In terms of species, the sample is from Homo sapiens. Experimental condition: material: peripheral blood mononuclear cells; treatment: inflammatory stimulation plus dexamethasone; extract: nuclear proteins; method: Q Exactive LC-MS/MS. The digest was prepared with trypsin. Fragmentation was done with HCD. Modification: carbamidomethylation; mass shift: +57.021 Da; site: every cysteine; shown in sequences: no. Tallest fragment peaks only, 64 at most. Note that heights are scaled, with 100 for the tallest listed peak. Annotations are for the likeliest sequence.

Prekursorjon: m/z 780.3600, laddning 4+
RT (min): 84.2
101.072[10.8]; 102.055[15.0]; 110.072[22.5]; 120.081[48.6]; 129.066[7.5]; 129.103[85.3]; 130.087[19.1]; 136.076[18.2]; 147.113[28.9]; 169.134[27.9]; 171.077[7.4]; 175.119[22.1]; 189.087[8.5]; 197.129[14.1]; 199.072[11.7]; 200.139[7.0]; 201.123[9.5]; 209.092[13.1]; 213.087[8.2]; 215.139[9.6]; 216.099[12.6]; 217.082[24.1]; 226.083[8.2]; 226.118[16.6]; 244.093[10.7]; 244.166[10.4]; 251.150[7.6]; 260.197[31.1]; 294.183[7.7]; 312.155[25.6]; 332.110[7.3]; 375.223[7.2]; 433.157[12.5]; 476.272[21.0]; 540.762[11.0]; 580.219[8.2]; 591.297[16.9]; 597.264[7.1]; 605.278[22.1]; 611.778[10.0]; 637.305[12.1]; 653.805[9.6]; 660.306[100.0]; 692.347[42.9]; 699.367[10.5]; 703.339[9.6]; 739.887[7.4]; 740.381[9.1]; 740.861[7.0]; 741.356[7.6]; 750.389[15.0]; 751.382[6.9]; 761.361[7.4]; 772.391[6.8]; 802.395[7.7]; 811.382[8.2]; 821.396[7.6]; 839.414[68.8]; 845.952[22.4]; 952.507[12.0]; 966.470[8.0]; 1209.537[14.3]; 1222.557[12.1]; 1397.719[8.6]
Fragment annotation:
y1 +K 147.113
y2 +L 260.197
y3 +D 375.223
y4 +T 476.272
y5 +D 591.297
y6 +T 692.347
y7 +F 839.414
y8 +L 952.507
b5 637.305
b6 +L 750.389
b8 +SE 966.470
b9++ +N 540.762
b10++ +E 605.278
b11++ +P 653.805
b12++ +V 703.339
b14++ +DT 811.382
y1-H2O 129.103
y1-NH3 130.087
y7-H2O 821.396
b2-NH3 226.118
int PV-CO 169.134
int SE-CO 189.087
int PV 197.129
int SE-H2O 199.072
int LS 201.123
int TN 216.099
int SE 217.082
int EN-H2O 226.083
int EN 244.093
int HL 251.150
int PVD 312.155
int DTD 332.110
int TDTD 433.157
imm Q 101.072
imm E 102.055
imm H 110.072
imm F 120.081
Peptide: NKEQHLSENEPVDTNSDN[+0.9840]NLFTDTDLK [0.25] or NKEQHLSENEPVDTN[+0.9840]SDNNLFTDTDLK [0.25] or NKEQHLSENEPVDTNSDNNLFTDTDLK with an M+1 precursor [0.25] or NKEQHLSENEPVDTNSDNN[+0.9840]LFTDTDLK [0.20]
Protein's organism: Homo sapiens